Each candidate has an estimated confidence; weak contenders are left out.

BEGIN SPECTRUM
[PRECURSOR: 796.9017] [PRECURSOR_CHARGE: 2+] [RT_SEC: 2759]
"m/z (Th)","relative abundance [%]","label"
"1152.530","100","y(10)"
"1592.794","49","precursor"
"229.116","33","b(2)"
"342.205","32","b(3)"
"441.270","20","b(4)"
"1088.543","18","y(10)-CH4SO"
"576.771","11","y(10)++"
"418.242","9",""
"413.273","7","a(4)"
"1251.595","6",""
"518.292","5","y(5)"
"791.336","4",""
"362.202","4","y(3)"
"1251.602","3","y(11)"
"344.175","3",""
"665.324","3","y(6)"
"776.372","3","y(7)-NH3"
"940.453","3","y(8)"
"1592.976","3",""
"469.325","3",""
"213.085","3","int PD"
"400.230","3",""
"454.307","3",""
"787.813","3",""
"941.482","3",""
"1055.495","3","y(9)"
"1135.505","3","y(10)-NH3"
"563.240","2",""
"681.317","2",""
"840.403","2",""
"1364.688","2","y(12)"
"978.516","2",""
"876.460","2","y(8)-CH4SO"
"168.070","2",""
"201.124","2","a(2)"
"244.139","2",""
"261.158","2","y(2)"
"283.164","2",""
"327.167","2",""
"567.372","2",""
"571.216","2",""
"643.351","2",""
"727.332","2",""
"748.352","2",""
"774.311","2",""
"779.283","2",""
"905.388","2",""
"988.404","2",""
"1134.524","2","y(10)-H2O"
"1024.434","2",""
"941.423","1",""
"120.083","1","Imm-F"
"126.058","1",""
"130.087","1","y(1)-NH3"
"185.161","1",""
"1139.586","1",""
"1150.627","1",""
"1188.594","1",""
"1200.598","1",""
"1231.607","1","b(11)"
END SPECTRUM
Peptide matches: {"VEIVPDFQM(ox)GVTNK": "99%"}
Modifications: oxidation on M9; Calculated monoisotopic mass: 1591.7916 Da; Share of listed intensity explained: 79%; Cleavages seen: 9 of 13; Measured neutral mass: 1591.789 Da

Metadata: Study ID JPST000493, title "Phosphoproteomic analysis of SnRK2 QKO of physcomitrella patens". Sample details: organism: Physcomitrella patens. Proteins were subjected to digestion with trypsin. Source instrument: TripleTOF 5600.